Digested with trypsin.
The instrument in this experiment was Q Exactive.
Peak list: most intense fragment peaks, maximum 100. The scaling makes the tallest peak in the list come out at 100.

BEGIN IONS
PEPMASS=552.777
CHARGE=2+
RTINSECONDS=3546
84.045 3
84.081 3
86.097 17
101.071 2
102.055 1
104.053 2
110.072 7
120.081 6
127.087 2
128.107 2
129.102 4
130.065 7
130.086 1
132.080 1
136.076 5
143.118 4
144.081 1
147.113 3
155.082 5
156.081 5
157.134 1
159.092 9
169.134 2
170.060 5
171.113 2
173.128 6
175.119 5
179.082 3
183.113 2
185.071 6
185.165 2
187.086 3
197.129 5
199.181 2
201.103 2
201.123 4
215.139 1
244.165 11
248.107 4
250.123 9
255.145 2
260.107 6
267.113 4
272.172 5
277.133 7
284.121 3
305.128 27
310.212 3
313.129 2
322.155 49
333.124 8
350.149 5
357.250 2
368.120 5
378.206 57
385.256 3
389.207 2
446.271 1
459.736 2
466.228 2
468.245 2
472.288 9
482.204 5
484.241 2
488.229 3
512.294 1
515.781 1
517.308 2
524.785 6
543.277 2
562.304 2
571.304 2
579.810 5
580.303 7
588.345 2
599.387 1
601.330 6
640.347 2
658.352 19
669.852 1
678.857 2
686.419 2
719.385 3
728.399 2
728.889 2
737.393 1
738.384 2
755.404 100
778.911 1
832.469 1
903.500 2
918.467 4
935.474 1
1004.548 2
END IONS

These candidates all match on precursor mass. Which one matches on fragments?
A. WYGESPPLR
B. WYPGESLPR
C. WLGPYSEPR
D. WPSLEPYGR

Chosen: B (WYPGESLPR).

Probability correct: 99%
What each peak is:
175.119,y1 +R
272.172,y2 +P
385.256,y3 +L
472.288,y4 +S
601.330,y5 +E
658.352,y6 +G
755.404,y7 +P
378.206,y7++
918.467,y8 +Y
459.736,y8++
350.149,b2 +WY
255.145,y2-NH3
640.347,y6-H2O
737.393,y7-H2O
738.384,y7-NH3
322.155,a2
127.087,internal-PG-CO
155.082,internal-PG
173.128,internal-SL-CO
183.113,internal-SL-H2O
201.123,internal-SL
284.121,internal-PGE
484.241,internal-PGESL
84.045,immonium E-H2O
86.097,immonium L/I
102.055,immonium E
136.076,immonium Y
159.092,immonium W